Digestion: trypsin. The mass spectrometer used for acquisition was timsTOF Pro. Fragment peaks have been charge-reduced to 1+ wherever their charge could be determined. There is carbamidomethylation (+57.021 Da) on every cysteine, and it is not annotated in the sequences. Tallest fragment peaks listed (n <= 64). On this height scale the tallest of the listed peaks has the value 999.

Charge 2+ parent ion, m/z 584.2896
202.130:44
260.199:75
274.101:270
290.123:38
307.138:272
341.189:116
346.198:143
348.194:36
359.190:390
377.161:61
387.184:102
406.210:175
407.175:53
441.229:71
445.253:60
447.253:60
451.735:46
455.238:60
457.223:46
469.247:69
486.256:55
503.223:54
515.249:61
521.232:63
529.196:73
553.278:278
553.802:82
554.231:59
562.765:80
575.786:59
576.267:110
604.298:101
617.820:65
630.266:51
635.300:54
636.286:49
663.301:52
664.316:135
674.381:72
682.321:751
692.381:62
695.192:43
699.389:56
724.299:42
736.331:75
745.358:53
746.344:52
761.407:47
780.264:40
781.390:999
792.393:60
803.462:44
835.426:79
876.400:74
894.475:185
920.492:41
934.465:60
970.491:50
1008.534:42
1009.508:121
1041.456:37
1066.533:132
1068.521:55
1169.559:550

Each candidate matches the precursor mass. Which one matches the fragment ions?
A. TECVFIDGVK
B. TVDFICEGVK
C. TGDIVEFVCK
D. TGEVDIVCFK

Candidate C: TGDIVEFVCK. Matched fragment ions of the b and y series: 2 for A, 2 for B, 11 for C and 5 for D.

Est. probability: 99%
Annotated peaks: 274.101 b3, 290.123 y2-NH3, 307.138 y2, 359.190 a4, 387.184 b4, 406.210 y3, 407.175 int FVC, 486.256 b5, 553.278 y4, 575.786 parent-NH3²⁺, 664.316 y5-H2O, 682.321 y5, 781.390 y6, 894.475 y7, 1009.508 y8, 1066.533 y9